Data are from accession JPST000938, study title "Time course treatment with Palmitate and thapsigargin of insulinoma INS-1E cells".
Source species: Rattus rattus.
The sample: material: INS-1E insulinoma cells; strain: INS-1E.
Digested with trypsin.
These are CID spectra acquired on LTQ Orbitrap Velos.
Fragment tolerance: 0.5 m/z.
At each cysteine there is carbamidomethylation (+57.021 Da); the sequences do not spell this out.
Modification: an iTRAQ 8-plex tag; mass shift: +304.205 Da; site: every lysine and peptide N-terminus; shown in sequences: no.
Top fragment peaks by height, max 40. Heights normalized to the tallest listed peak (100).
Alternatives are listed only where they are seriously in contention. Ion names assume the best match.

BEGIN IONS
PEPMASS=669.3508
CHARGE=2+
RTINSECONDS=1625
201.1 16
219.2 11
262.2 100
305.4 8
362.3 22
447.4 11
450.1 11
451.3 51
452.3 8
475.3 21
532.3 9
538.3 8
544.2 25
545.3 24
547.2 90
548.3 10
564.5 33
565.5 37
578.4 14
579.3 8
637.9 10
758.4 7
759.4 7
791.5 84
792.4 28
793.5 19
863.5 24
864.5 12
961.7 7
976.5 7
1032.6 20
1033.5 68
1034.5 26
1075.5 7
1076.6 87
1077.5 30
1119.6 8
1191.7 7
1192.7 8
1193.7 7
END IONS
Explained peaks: 262.2 = y2, 547.2 = y5, 863.5 = y9, 976.5 = y10, 362.3 = b1, 475.3 = b2, 532.3 = b3, 791.5 = b6, 961.7 = b8, 1076.6 = b9, 447.4 = a2, 548.3 = y5 isotope, 792.4 = b6 isotope, 864.5 = y9 isotope, 1077.5 = b9 isotope
Sequences that fit:
#1 GLGSGDGLDSR: 0.99
Theoretical neutral mass: 1336.6890 Da | Matched intensity: 55% | Cleavages seen: 6 of 10 | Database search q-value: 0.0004 | From protein: E3 ubiquitin-protein ligase RNF34 (Rnf34, Q6AYH3) | Neutral mass: 1336.687 Da